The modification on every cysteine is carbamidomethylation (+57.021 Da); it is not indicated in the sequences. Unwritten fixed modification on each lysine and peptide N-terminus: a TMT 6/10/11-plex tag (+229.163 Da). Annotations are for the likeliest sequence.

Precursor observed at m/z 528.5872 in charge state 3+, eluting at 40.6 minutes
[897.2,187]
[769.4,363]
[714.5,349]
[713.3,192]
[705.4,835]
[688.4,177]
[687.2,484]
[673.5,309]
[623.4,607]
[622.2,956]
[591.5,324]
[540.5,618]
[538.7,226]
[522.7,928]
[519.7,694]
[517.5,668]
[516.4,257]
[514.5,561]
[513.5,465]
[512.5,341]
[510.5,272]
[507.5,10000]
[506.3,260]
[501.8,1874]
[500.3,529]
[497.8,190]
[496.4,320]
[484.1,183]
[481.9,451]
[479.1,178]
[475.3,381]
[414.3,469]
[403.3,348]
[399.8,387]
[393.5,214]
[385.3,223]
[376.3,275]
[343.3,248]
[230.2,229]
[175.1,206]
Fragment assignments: {"y1": 175.1, "y3": 403.3, "y7^2+": 481.9, "y8^2+": 538.7, "y4": 540.5, "b7^2+": 591.5, "b3": 622.2, "b9^2+": 705.4, "b4": 769.4}
First choice: YN[+0.9840]NFQM[+15.9949]HLDR (confidence 65%) / YNN[+0.9840]FQM[+15.9949]HLDR (confidence 30%)
Protein's organism: Homo sapiens
Measured neutral mass: 1582.740 Da

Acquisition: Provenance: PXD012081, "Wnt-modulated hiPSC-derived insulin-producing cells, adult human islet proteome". Species: Homo sapiens. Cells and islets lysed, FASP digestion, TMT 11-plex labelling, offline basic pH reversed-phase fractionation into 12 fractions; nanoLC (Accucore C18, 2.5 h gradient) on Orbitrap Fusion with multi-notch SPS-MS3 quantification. Conditions of this sample: run type: fraction series; material: hiPSC-derived pancreatic endocrine cells and adult pancreatic islets (mixed in TMT pool); extract: basic pH reversed-phase peptide fraction. Peptides were generated by digestion with trypsin. The fragmentation method was CID, and the measurements were made on Orbitrap Fusion. Fragment masses are of low resolution, good to about 0.5 m/z.